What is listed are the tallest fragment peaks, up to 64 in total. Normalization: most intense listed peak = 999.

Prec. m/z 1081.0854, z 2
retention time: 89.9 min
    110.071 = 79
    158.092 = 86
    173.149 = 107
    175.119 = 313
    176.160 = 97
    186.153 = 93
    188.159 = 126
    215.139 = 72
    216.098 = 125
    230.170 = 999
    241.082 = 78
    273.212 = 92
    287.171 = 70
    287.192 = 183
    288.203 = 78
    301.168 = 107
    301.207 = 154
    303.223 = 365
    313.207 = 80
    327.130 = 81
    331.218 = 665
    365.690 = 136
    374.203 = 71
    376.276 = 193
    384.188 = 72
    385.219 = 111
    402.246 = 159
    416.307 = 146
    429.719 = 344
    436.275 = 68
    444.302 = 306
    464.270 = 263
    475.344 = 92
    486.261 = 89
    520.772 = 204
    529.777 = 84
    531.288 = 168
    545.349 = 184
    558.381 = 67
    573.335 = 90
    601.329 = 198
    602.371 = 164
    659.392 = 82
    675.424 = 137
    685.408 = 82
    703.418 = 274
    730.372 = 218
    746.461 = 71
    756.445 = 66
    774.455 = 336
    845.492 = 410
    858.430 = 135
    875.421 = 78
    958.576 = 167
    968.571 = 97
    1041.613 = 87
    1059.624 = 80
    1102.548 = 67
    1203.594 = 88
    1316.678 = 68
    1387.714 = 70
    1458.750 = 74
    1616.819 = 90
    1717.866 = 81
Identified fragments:
* 175.119 = y1+ +R
* 288.203 = y2+ +L
* 402.246 = y3+ +N
* 531.288 = y4+ +E
* 875.421 = y7+ +SQE
* 1102.548 = y9+ +VQ
* 1203.594 = y10+ +T
* 1316.678 = y11+ +L
* 1387.714 = y12+ +A
* 1458.750 = y13+ +A
* 1616.819 = y15+ +GT
* 1717.866 = y16+ +T
* 331.218 = b1+ +[TMT6plex]-T
* 444.302 = b2+ +L
* 545.349 = b3+ +T
* 602.371 = b4+ +G
* 703.418 = b5+ +T
* 774.455 = b6+ +A
* 845.492 = b7+ +A
* 958.576 = b8+ +L
* 1059.624 = b9+ +T
* 158.092 = y1-NH3+
* 385.219 = y3-NH3+
* 685.408 = b5-H2O+
* 756.445 = b6-H2O+
* 1041.613 = b9-H2O+
* 303.223 = a1+
* 416.307 = a2+
* 675.424 = a5+
* 746.461 = a6+
* 215.139 = internal LT
* 216.098 = internal QS
* 230.170 = whole tag
Peptide: [TMT6plex]-TLTGTAALTVQSQEENLR (very strong)
Formula: C88[13C]4H158N25[15N]O33; Calculated mass: 2160.1589 Da; Precursor mass error: -1.2 ppm; Explained intensity: 62%; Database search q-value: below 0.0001; Precursor neutral mass: 2160.156 Da

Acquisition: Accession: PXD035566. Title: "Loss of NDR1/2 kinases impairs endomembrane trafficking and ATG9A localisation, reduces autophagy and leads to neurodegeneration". The origin of the sample is Mus musculus. Recorded for this sample: strain: C57BL/6J background; material: hippocampus; time: postnatal day 20; extract: total proteome (phospho-enrichment flow-through), high-pH reversed-phase fraction; tmt mix: 5 control and 5 Ndr1/2 double knockout hippocampi; fraction: high-pH fraction 4. The proteins had been digested by trypsin. Mass spectrometer Orbitrap Eclipse, fragmentation HCD.